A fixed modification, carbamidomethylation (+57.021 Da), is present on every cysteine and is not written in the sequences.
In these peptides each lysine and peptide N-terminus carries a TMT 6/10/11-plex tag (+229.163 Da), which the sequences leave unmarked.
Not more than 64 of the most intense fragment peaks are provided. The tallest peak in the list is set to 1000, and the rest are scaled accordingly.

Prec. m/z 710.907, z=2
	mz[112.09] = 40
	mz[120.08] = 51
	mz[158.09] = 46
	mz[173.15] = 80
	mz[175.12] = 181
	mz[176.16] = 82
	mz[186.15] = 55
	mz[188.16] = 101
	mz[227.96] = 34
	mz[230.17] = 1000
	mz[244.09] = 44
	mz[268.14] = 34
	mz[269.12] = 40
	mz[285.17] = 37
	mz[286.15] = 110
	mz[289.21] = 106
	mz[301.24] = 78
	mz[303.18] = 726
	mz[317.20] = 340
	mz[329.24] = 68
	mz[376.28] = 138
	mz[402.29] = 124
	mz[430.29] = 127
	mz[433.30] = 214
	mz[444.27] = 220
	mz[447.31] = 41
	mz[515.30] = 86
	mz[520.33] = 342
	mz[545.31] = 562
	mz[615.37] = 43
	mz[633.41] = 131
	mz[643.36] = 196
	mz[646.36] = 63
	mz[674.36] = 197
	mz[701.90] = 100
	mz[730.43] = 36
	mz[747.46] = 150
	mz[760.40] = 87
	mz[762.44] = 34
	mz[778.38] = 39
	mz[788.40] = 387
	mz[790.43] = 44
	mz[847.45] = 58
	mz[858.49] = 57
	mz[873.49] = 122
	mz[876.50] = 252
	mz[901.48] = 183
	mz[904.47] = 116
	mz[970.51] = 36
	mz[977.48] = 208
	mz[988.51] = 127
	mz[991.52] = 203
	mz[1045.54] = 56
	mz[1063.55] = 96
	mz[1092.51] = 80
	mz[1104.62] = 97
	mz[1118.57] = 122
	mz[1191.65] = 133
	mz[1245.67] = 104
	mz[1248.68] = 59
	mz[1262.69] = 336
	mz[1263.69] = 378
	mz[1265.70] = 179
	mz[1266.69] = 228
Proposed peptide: SIDENLSGK (almost certain)
Modified residues: only the fixed ones; Chemical formula: C55[13C]8H107N13[15N]2O21; Explained intensity: 54%; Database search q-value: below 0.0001; Protein match: Isoleucine--tRNA ligase, cytoplasmic (IleRS, Q8MSW0); Species: Drosophila melanogaster
Peaks accounted for: {"cleaved tag": 230.17, "int EN": 244.09, "a1": 289.21, "b1": 317.20, "y1": 376.28, "a2": 402.29, "b2": 430.29, "y2": 433.30, "y3": 520.33, "b3": 545.31, "y4": 633.41, "a4": 646.36, "b4": 674.36, "prec-H2O++": 701.90, "y5-NH3": 730.43, "y5": 747.46, "a5": 760.40, "b5": 788.40, "y6-H2O": 858.49, "a6": 873.49, "y6": 876.50, "b6": 901.48, "b7-H2O": 970.51, "b7": 988.51, "y7": 991.52, "b8": 1045.54, "y8": 1104.62}

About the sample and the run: organism=Drosophila melanogaster. Conditions of this sample: material: embryos; time: 18-24 h after egg laying; extract: anti-HA immunoprecipitation; mixed conditions: BRWD3-HA IP and Oregon-R control IP, 3 replicates each. Digestion enzyme: trypsin. Which instrument and fragmentation? Orbitrap Fusion and HCD.